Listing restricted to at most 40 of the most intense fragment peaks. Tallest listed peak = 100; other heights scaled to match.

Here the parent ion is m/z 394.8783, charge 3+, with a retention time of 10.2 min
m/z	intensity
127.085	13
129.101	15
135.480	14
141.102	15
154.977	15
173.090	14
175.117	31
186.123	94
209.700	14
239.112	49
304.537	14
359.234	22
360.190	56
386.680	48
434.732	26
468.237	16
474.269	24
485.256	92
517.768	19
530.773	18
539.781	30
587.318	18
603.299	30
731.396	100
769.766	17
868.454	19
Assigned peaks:
175.117: y1
359.234: y3
474.269: y4
603.299: y5
731.396: y6
868.454: y7
434.732: y7^2+
485.256: y8^2+
186.123: a2
239.112: int TH
Proposed peptide: NVTHKEDAIR (0.65); or NVTHKEDALR (0.35)
The I/L forms fit the peaks equally well.
Measured neutral mass: 1181.613 Da

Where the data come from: Protein cleavage by trypsin. The peptide ions were fragmented by HCD; the mass spectrometer was Orbitrap Exploris 480.